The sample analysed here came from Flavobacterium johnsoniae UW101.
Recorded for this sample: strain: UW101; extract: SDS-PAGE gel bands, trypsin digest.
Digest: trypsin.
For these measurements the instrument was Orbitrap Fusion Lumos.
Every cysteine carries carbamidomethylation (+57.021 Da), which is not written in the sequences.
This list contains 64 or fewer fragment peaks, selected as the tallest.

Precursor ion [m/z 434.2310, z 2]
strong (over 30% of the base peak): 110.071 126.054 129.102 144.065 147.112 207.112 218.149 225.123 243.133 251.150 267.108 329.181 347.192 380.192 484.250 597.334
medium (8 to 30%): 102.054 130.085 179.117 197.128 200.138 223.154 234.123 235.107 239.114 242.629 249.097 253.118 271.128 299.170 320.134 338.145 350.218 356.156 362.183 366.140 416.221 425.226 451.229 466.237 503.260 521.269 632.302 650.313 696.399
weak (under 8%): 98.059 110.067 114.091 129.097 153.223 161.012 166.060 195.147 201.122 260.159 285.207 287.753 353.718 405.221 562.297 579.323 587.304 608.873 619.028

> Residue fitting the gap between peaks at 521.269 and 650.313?
That is a gap of 129.044, so it matches glutamate (E) (residue mass 129.043).

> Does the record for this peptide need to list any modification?
Yes, this peptide has acetylation on the N-terminus.

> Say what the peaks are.
y1 147.112; y2 218.149; y3 347.192; y4 484.250; y4^2 242.629; y5 597.334; y5^2 299.170; y6 696.399; b2 271.128; b4 521.269; b5 650.313; y1-H2O 129.102; y1-NH3 130.085; y2-H2O 200.138; y2-NH3 201.122; y3-H2O 329.181; y4-H2O 466.237; y5-H2O 579.323; b2-H2O 253.118; b4-H2O 503.260; b5-H2O 632.302; a1 144.065; a2 243.133; p-H2O^2 425.226; internal-LH-CO 223.154; internal-HE-CO 239.114; internal-HE-H2O 249.097; internal-LH 251.150; internal-HE 267.108; internal-HEA-H2O 320.134; internal-HEA 338.145; internal-VLH 350.218; internal-LHE-H2O 362.183; internal-LHE 380.192; internal-LHEA 451.229; imm E 102.054; imm H 110.071

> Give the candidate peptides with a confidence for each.
[+42.0106]-EVLHEAK
Confidence: high, 85%
Next best: none

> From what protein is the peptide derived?
GldO (gldO, A5FIT2), residues 253 to 259; it is shared, with other genes numbering 1.

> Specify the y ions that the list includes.
y1, y2, y3, y4, y5 and y6.

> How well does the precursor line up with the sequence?
By calculation the m/z is 434.2322, which means an error of -2.7 ppm.